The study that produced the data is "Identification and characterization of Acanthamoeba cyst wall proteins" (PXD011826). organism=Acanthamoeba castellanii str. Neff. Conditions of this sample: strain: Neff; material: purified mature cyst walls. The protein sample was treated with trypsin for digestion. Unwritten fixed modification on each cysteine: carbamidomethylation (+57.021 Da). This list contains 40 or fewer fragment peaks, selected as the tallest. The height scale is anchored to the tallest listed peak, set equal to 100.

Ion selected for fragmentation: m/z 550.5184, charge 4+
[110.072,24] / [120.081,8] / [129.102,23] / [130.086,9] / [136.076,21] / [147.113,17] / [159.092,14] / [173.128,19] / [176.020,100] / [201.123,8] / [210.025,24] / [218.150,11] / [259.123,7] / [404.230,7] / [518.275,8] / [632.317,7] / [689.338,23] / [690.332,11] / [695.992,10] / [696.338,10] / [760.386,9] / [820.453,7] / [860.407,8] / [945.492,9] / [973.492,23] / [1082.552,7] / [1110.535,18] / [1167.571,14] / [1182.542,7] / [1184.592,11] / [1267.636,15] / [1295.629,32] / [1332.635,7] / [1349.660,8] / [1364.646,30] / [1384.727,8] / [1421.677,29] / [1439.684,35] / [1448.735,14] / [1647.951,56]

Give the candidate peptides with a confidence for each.
* IFRPDNMVHGQSGAGNNWAK [99%]

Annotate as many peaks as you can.
147.113: y1, 218.150: y2, 404.230: y3, 518.275: y4, 632.317: y5, 689.338: y6, 695.992: y19+++, 973.492: b8, 1167.571: b10, 1295.629: b11, 1439.684: b13, 129.102: y1-H2O, 130.086: y1-NH3, 201.123: y2-NH3, 1364.646: b12-H2O, 1421.677: b13-H2O, 945.492: a8, 1267.636: a11, 110.072: imm(H), 120.081: imm(F), 159.092: imm(W)

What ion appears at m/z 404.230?
m/z: 404.230 | Ion: y3 | Description: the last 3 residues (WAK), charge 1+